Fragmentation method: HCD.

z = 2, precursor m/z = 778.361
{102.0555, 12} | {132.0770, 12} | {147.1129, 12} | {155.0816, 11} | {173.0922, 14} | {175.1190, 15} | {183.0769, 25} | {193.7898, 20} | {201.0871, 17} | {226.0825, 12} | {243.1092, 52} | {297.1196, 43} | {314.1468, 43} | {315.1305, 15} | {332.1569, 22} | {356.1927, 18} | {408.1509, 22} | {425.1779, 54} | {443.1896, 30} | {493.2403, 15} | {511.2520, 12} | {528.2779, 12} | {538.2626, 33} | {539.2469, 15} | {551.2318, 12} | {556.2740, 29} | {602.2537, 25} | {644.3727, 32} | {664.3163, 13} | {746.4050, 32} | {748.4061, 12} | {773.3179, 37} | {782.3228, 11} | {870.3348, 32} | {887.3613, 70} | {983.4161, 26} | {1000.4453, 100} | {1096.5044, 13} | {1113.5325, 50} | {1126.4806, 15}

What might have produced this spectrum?
EANQLLNGNHQSGSS, high

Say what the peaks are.
602.2537 y(6)
773.3179 y(8)
887.3613 y(9)
1000.4453 y(10)
1113.5325 y(11)
201.0871 b(2)
315.1305 b(3)
443.1896 b(4)
556.2740 b(5)
870.3348 y(9)-NH3
983.4161 y(10)-NH3
1096.5044 y(11)-NH3
183.0769 b(2)-H2O
297.1196 b(3)-H2O
425.1779 b(4)-H2O
538.2626 b(5)-H2O
539.2469 b(5)-NH3
102.0555 a(1)
173.0922 a(2)
528.2779 a(5)
243.1092 internal NQ
314.1468 internal ANQ
356.1927 internal NQL

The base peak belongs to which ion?
For m/z 1000.4453, the assignment is y(10): the last 10 residues (LNGNHQSGSS), charge 1+.

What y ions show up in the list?
y6, y8, y9, y10 and y11.